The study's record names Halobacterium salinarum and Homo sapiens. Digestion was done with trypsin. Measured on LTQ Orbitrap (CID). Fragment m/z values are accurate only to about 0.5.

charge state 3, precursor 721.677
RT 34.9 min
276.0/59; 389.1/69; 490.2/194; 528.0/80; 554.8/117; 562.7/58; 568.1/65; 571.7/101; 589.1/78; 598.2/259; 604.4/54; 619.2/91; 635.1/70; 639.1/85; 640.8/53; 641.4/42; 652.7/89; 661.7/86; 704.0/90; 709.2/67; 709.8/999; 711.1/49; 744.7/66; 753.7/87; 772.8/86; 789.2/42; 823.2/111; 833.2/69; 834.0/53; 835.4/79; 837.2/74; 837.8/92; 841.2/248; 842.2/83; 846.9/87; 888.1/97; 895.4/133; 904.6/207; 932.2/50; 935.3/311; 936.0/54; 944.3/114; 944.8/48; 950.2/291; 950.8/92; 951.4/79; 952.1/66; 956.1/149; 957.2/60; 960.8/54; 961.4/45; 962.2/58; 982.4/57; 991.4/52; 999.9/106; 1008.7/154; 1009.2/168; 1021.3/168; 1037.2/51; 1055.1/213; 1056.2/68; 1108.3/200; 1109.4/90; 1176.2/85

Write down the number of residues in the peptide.
20 residues.

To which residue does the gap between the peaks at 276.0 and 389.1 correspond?
The step is 113.1; leucine or isoleucine (L/I) has residue mass 113.1 and matches it.

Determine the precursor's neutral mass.
Applying (m/z − 1.00728) × 3 yields 2162.009 Da.

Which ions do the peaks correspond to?
y2 +EK 276.0
y3 +L 389.1
y4 +T 490.2
y5 +E 619.2
y7 +DT 835.4
y8 +D 950.2
y9 +A 1021.3
y10 +S 1108.3
y10++ 554.8
y11++ +V 604.4
y12++ +D 661.7
y14++ +AI 753.7
y15++ +A 789.2
y16++ +D 846.9
y17++ +D 904.6
y18++ +L 960.8
b8 841.2
b9 +D 956.1
b10++ +V 528.0
b11++ +S 571.7
b15++ 772.8
b16++ +E 837.2
b17++ +T 888.1
b18++ +L 944.3
y8-H2O 932.2
y12-H2O++ 652.7
y17-H2O++ 895.4
b5-H2O 568.1
b6-H2O 639.1
b8-H2O 823.2
b11-H2O++ 562.7
b12-H2O++ 598.2
b18-H2O++ 935.3
b19-H2O++ 999.9
y13-NH3++ or y13-H2O++ 709.8
b19++ or y19-H2O++ 1008.7
b8 isotope 842.2
b9 isotope 957.2
y10 isotope 1109.4

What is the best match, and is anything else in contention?
* ELLDDAAIDVSADDTETLEK, 99%

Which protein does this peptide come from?
Thermosome subunit alpha (thsA, Q9HN70, Halobacterium salinarum), residues 138 to 157.